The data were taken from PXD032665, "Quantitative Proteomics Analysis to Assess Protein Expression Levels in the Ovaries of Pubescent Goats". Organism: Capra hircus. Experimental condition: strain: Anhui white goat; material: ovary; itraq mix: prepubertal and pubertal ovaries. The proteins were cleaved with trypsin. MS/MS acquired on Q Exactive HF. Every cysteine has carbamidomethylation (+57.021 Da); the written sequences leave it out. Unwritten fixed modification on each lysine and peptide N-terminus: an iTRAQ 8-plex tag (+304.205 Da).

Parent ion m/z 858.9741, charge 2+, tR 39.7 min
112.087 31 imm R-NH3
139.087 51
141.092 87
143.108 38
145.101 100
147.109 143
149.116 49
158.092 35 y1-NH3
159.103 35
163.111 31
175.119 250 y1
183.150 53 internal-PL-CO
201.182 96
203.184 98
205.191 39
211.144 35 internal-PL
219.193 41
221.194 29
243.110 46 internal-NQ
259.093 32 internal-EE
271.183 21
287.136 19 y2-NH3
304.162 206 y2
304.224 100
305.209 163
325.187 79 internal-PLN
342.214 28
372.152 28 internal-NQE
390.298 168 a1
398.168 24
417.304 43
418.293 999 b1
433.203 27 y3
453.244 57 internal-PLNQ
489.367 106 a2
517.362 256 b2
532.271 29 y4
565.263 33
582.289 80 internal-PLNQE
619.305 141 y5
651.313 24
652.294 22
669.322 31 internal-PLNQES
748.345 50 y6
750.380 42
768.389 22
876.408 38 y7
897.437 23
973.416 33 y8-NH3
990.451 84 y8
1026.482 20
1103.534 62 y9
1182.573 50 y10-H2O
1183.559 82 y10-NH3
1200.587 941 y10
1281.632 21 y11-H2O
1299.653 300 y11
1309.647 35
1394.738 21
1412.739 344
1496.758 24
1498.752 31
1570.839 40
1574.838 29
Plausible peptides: {"LVPLNQESVEER": "very high"}
Molecular formula: C67[13C]7H125N20[15N]O25 | Error: -1.4 ppm | Explained intensity: 69% | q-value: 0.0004 | Protein match: Nuclear pore complex protein Nup93 (NUP93, A0A8C2RNI1) | Position in protein: 719-730 | Protein's organism: Capra hircus | Measured neutral mass: 1715.934 Da | Residues the ladder does not order: none